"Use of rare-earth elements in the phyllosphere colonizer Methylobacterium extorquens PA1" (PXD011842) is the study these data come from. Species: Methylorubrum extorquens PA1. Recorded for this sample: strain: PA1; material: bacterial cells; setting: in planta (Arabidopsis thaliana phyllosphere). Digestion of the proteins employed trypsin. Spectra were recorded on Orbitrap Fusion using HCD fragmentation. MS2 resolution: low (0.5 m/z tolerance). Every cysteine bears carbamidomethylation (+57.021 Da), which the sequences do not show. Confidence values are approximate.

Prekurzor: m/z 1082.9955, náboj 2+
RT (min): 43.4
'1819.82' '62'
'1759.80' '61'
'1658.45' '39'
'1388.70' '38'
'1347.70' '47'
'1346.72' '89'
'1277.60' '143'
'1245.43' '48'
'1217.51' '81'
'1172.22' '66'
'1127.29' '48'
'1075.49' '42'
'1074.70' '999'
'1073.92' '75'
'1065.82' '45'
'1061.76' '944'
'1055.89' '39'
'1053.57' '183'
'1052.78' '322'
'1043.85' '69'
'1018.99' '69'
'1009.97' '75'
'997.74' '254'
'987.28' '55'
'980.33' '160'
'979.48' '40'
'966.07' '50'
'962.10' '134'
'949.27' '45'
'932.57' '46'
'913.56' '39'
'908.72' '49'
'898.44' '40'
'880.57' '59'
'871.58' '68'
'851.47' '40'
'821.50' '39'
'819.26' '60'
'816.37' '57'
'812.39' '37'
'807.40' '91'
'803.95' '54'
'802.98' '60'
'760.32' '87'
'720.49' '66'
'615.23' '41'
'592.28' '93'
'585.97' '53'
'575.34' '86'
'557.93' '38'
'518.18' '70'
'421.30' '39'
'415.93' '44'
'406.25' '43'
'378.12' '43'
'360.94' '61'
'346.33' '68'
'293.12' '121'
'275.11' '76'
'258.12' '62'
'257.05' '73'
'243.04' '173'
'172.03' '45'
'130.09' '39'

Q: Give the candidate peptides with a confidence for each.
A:
* [+43.0058]-QAYEQGVETARENANDAQK	good

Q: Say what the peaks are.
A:
* 275.11 = y2
* 346.33 = y3
* 575.34 = y5
* 760.32 = y7
* 1217.51 = y11
* 1346.72 = y12
* 1759.80 = y16
* 880.57 = y16++
* 962.10 = y17++
* 997.74 = y18++
* 172.03 = b1
* 243.04 = b2
* 406.25 = b3
* 819.26 = b7
* 1819.82 = b16
* 130.09 = y1-NH3
* 257.05 = y2-H2O
* 518.18 = b4-NH3
* 1388.70 = b12-NH3
* 378.12 = a3
* 1073.92 = precursor-H2O++
* 1347.70 = y12 iso1

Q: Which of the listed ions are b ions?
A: b1, b2, b3, b7 and b16.

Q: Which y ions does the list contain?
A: y2, y3, y5, y7, y11, y12, y16, y17 and y18.

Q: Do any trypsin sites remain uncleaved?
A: 1, after R11.

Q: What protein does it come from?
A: Granule-associated protein (gap, A0A1S1P557), residues 137 to 155.